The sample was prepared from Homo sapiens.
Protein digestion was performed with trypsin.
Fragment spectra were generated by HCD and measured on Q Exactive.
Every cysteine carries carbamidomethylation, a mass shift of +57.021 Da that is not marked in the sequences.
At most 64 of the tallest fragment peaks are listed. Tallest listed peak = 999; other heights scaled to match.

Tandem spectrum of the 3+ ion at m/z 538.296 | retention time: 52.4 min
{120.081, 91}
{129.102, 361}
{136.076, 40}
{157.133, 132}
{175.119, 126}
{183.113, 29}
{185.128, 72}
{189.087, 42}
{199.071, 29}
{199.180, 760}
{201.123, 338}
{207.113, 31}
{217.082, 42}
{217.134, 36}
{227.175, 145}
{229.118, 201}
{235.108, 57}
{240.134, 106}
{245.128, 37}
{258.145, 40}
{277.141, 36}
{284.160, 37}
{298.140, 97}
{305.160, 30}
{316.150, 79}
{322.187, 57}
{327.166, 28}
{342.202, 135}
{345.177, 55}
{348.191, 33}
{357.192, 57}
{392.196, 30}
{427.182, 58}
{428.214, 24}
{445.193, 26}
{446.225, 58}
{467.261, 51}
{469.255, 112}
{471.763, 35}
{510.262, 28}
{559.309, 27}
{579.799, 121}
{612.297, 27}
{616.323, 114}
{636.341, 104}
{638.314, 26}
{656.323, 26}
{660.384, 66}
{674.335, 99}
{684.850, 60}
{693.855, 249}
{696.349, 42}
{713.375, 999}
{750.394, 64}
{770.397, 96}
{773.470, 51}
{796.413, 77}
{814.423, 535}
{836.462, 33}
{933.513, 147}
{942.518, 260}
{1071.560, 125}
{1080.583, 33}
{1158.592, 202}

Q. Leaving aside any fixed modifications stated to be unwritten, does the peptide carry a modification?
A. No modifications to list.

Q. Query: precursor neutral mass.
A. 1611.866 Da, the result of (m/z minus 1.00728) times 3.

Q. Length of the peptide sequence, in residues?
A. Residue count: 13.

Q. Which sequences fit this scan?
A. LIDLSEKTPFFFR
Probability correct: 99%

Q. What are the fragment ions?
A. {"120.081": "imm F", "175.119": "y1", "183.113": "internal LS-H2O", "189.087": "internal SE-CO", "199.071": "internal SE-H2O", "199.180": "a2", "201.123": "internal LS", "217.082": "internal SE", "217.134": "internal PF-CO", "227.175": "b2", "229.118": "internal ID", "240.134": "internal EK-H2O", "245.128": "internal PF", "258.145": "internal EK", "298.140": "internal DLS-H2O", "305.160": "y2-NH3", "316.150": "internal DLS", "322.187": "y2", "327.166": "internal SEK-H2O", "342.202": "b3", "345.177": "internal SEK", "357.192": "y5++", "392.196": "internal PFF", "445.193": "internal DLSE", "446.225": "internal SEKT", "469.255": "y3", "471.763": "y7++", "579.799": "y9++", "616.323": "y4", "636.341": "y10++", "684.850": "y11-H2O++", "693.855": "y11++", "696.349": "y5-NH3", "713.375": "y5", "750.394": "y12++", "796.413": "y6-H2O", "814.423": "y6", "942.518": "y7", "1071.560": "y8", "1158.592": "y9"}